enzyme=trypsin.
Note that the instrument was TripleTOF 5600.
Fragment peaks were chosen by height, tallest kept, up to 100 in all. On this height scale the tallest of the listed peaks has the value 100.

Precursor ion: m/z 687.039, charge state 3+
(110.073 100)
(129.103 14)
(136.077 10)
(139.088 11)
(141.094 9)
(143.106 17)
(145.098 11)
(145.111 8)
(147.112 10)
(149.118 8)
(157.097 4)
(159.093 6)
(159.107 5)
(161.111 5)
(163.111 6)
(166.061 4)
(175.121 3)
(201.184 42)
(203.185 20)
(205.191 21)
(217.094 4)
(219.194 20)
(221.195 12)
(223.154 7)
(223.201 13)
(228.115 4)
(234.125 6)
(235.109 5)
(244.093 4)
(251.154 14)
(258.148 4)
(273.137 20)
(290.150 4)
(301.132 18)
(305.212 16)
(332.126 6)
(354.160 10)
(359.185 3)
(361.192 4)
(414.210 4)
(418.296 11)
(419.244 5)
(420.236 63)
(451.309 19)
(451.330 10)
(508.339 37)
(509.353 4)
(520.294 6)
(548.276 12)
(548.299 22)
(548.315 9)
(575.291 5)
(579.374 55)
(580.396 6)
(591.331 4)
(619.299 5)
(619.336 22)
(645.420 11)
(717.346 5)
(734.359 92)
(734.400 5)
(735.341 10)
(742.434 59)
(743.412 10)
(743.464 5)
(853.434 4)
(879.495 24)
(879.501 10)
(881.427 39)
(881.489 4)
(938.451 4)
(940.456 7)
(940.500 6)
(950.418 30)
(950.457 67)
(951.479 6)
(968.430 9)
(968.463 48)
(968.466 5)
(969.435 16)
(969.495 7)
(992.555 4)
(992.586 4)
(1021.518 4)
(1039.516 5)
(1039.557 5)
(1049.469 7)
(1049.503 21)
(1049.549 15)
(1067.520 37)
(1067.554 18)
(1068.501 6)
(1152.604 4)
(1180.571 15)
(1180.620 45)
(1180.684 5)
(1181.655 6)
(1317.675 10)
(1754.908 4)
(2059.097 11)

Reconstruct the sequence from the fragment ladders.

The 3+ precursor ion, m/z 687.039, has neutral mass 2058.095 Da.

From the C-terminus, the y series, with water plus one proton (19.018) as its origin:
y1 451.309: +432.291 = K(+304.21)
y2 508.339: +57.030 = G
y3 579.374: +71.035 = A
y4 742.434: +163.060 = Y
y5 879.501: +137.067 = H
y6 992.586: +113.085 = L/I
MH+ exceeds the last y ion by 1066.52, corresponding to a gap, left open

Reading the b ions from the N-terminus, with a proton (1.007) as the start:
b1 420.236: +419.229 = D with the terminal +304.21
b2 548.299: +128.063 = Q
b3 619.336: +71.037 = A
b4 734.359: +115.023 = D
b5 881.427: +147.068 = F
b6 968.463: +87.036 = S
b7 1067.520: +99.057 = V
b8 1180.620: +113.100 = L/I
b9 1317.675: +137.055 = H

The matched sequence, (itraq8)-DQADFSVLHYAGK(itraq8), has a theoretical mass of 2058.100 Da. These steps cannot tell L from I.

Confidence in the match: 99%
Identified fragments: imm H = 110.07, imm Y = 136.08, int. FS = 235.11, int. HY = 301.13, cleaved tag = 305.21, int. LHY = 414.21, b1 = 420.24, y1 = 451.31, y2 = 508.34, a2 = 520.29, b2 = 548.30, y3 = 579.37, a3 = 591.33, b3 = 619.34, b4-17 = 717.35, b4 = 734.36, y4 = 742.43, a5 = 853.43, y5 = 879.50, b5 = 881.43, b6-18 = 950.46, b6 = 968.46, y6 = 992.59, b7-18 = 1049.50, b7 = 1067.52, b8 = 1180.62, b9 = 1317.68, prec = 2059.10